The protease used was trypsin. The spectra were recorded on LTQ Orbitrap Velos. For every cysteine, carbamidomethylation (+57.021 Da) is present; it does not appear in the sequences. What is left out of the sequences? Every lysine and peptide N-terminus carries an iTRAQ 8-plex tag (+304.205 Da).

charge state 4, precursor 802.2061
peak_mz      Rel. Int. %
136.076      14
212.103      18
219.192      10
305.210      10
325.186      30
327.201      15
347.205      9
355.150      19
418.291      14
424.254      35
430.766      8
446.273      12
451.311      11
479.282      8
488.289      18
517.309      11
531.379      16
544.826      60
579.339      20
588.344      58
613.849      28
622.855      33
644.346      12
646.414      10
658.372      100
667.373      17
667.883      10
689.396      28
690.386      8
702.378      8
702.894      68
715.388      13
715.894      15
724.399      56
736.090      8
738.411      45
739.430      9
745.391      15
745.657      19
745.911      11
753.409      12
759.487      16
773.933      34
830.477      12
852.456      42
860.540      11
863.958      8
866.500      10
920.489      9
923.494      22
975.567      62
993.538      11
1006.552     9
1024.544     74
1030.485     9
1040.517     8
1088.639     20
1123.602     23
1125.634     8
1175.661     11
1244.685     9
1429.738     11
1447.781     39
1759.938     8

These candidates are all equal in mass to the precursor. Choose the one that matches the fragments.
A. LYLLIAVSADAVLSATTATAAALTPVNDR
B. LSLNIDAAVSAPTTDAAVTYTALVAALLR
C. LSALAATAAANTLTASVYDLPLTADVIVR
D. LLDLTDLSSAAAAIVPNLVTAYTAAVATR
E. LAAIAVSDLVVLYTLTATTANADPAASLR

Candidate D. Series b and y, matched ions: 1 for A, 2 for B, 1 for C, 21 for D and 4 for E.

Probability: 0.99
Interpreted peaks:
136.076	Imm-Y
212.103	internal PN
305.210	intact tag
325.186	internal PNL
327.201	internal NLV
347.205	y3
418.291	b1
424.254	internal IVPN
446.273	y4
517.309	y5
531.379	b2
588.344	y6
646.414	b3
689.396	y7
715.388	y14-H2O++
715.894	y14-NH3++
724.399	y14++
759.487	b4
773.933	y15++
830.477	y16++
852.456	y8
860.540	b5
923.494	y9
975.567	b6
1024.544	y10
1088.639	b7
1123.602	y11
1175.661	b8
1244.685	b9-H2O
1447.781	y14